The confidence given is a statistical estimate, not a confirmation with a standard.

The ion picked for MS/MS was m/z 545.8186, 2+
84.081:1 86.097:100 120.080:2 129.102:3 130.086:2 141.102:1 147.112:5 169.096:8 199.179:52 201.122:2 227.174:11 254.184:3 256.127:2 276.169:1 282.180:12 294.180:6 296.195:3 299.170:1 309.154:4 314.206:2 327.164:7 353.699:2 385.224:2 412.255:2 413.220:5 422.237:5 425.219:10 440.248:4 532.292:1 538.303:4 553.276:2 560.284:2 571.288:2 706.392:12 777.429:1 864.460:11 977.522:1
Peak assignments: 147.112 y1 +K, 294.180 y2 +F, 425.219 y3 +M, 538.303 y4 +I, 706.392 y6 +PA, 353.699 y6++, 777.429 y7 +A, 864.460 y8 +S, 227.174 b2 +II, 314.206 b3 +S, 129.102 y1-H2O, 130.086 y1-NH3, 276.169 y2-H2O, 296.195 b3-H2O, 199.179 a2, 141.102 internal-AP-CO, 169.096 internal-AP, 201.122 internal-IS, 256.127 internal-SAP, 282.180 internal-PAI, 327.164 internal-SAPA, 413.220 internal-PAIM, 560.284 internal-PAIMF, 84.081 Imm-K-NH3, 86.097 Imm-L/I, 120.080 Imm-F
Peptide: IISAPAIMFK
Match confidence: firm
Mods: none; Formula: C52H87N11O12S; Calculated mass: 1089.6256 Da; Error: -2.7 ppm; Intensity explained: 91%; From protein: Putative regulatory protein FmdB zinc ribbon domain-containing protein (NITMOv2_2050, A0A0K2GD03); Location: 39-48; Protein's organism: Nitrospira moscoviensis; Order taken from the database: P5-A6

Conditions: Sample organism: Nitrospira moscoviensis. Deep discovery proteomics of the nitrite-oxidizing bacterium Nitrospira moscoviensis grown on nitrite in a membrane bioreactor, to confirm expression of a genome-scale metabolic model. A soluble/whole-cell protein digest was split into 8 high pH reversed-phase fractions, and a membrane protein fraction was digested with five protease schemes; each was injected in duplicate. Experimental condition: run type: fraction series; strain: M-1; genome: NZ_CP011801.1; material: cells; medium: NOB mineral salts medium with nitrite; setting: membrane bioreactor, steady state; extract: soluble protein fraction, high pH reversed-phase fractionated; fraction: high pH fraction 8. Proteolysis: trypsin. Measured on Q Exactive.